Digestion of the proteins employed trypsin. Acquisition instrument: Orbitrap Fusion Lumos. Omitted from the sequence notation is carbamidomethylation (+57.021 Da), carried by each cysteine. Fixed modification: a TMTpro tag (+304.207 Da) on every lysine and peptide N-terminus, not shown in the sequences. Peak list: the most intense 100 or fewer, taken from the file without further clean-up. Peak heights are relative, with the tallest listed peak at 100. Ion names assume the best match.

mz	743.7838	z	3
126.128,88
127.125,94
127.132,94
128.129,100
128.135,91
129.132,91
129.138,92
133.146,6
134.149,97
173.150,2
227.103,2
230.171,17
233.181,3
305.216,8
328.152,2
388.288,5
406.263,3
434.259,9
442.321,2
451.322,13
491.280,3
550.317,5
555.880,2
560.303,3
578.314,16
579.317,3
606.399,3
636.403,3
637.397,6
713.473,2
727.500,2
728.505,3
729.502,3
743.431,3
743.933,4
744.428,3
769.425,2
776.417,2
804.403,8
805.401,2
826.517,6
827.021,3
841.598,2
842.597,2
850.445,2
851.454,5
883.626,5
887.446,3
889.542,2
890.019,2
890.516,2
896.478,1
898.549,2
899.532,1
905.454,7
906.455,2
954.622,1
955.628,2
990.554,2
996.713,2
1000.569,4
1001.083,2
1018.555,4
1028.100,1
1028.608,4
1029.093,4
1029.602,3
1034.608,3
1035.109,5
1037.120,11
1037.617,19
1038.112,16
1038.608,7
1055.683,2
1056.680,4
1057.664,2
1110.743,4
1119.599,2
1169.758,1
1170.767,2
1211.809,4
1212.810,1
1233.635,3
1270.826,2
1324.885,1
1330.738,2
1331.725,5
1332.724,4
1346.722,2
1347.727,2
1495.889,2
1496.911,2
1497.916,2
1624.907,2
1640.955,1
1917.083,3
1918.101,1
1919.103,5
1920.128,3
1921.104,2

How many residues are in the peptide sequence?
12 residues in total.

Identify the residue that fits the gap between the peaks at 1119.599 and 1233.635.
Between the peaks lies a gap of 114.036, matching asparagine (N), for which the residue mass is 114.043.

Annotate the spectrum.
451.322 [y1+] | 883.626 [y2+] | 442.321 [y2++] | 996.713 [y3+] | 1110.743 [y4+] | 555.880 [y4++] | 1211.809 [y5+] | 606.399 [y5++] | 1324.885 [y6+] | 713.473 [y7++] | 826.517 [y9++] | 898.549 [y11++] | 434.259 [b1+] | 491.280 [b2+] | 578.314 [b3+] | 804.403 [b5+] | 905.454 [b6+] | 1018.555 [b7+] | 1119.599 [b8+] | 1233.635 [b9+] | 1346.722 [b10+] | 890.019 [b11++] | 889.542 [y11-H2O++] | 560.303 [b3-H2O+] | 887.446 [b6-H2O+] | 406.263 [a1+] | 550.317 [a3+] | 776.417 [a5+] | 990.554 [a7+] | 328.152 [internal PET] | 305.216 [tag ion] | 126.128 [reporter ion] | 127.125 [reporter ion] | 127.132 [reporter ion] | 128.129 [reporter ion] | 128.135 [reporter ion] | 129.132 [reporter ion] | 129.138 [reporter ion] | 133.146 [reporter ion] | 134.149 [reporter ion] | 579.317 [b3+ iso1] | 805.401 [b5+ iso1] | 827.021 [y9++ iso1] | 890.516 [b11++ iso1] | 906.455 [b6+ iso1] | 1212.810 [y5+ iso1] | 1347.727 [b10+ iso1]

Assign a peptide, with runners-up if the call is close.
EGSPETLTNLKK
ID confidence: 0.99
Alternative assignments: none found

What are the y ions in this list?
y1, y2, y3, y4, y5, y6, y7, y9 and y11.